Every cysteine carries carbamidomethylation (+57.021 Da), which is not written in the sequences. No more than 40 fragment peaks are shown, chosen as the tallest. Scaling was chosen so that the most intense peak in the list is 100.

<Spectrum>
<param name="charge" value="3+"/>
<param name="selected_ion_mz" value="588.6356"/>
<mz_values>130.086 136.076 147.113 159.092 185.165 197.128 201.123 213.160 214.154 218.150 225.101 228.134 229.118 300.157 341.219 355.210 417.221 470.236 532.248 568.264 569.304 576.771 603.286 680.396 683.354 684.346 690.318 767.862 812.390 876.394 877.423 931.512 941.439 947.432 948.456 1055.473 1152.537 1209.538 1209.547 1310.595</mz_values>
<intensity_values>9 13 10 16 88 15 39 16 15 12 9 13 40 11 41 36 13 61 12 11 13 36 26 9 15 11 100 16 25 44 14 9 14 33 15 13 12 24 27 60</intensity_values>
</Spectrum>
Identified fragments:
y(1) 147.113
y(2) 218.150
y(3) 355.210
y(4) 470.236
y(5) 569.304
y(6) 683.354
y(7) 812.390
y(8) 941.439
y(9) 1055.473
y(10) 1152.537
y(10)++ 576.771
y(11) 1209.547
y(12) 1310.595
b(2) 213.160
b(3) 341.219
y(1)-NH3 130.086
y(2)-NH3 201.123
y(10)-NH3++ 568.264
y(14)-NH3++ 767.862
a(2) 185.165
internal VQ 228.134
Assignment: LVQITGPNEENVN[Deamidated]HAK
Probability correct: 99%
Modified residues: deamidation on N13
Precursor mass error: -0.0 ppm
Bonds covered: 14 of 15
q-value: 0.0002

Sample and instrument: Organisms in this study: Spodoptera frugiperda and Trichoplusia ni. Cleavage enzyme: trypsin. The peak lists were processed by MaxQuant, which moves fragments of known charge to their 1+ m/z.